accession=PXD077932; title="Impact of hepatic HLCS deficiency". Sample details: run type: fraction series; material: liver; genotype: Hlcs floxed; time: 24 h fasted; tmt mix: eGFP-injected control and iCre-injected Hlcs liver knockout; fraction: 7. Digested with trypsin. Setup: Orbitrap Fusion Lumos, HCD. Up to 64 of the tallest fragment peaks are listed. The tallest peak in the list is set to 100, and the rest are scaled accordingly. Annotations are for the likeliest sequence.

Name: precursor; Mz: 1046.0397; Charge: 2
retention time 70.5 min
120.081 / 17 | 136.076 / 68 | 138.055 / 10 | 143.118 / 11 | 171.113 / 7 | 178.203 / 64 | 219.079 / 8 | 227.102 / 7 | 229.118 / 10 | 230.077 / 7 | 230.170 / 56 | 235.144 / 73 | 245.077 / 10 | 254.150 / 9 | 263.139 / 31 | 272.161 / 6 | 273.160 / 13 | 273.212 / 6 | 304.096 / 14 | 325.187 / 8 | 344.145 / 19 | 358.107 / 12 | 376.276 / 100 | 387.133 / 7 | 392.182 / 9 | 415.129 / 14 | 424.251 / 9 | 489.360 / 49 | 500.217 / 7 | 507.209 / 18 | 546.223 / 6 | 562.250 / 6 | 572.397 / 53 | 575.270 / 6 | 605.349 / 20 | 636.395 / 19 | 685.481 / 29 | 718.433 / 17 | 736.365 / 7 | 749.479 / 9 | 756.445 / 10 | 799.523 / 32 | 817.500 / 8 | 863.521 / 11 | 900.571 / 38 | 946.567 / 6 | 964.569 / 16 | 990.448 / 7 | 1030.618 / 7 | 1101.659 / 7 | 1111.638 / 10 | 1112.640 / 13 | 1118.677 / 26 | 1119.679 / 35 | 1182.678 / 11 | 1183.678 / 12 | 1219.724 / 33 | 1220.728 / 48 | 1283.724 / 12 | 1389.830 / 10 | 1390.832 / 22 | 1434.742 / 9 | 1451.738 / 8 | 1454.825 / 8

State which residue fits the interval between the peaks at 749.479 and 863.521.
The peaks are 114.042 apart, matching asparagine (N) with residue mass 114.043.

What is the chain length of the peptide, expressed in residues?
The peptide has 16 residues.

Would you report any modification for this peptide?
Yes, the following: oxidation on M14 and a TMT 6/10/11-plex tag on K16.

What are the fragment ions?
376.276 (y_1 +K[TMT6plex]); 489.360 (y_2 +I); 636.395 (y_3 +M[Oxidation]); 749.479 (y_4 +L); 863.521 (y_5 +N); 964.569 (y_6 +T); 1111.638 (y_7 +F); 1182.678 (y_8 +A); 1283.724 (y_9 +T); 263.139 (b_2 +YV); 392.182 (b_3 +E); 507.209 (b_4 +D); 572.397 (y_3-CH4SO); 685.481 (y_4-CH4SO); 799.523 (y_5-CH4SO); 900.571 (y_6-CH4SO); 946.567 (y_6-H2O); 1118.677 (y_8-CH4SO); 1219.724 (y_9-CH4SO); 1389.830 (y_11-CH4SO); 235.144 (a_2); 254.150 (GLT-H2O internal); 272.161 (GLT internal); 304.096 (DMG internal); 344.145 (VED internal); 120.081 (immonium F); 136.076 (immonium Y); 230.170 (tag ion); 1112.640 (y_7 isotope); 1119.679 (y_8-CH4SO isotope); 1183.678 (y_8 isotope); 1220.728 (y_9-CH4SO isotope)

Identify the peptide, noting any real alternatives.
YVEDMGLTAFTNLM[Oxidation]IK[TMT6plex] (confidence 99%)

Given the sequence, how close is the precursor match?
The expected m/z is 1046.0388, making the error +0.8 ppm.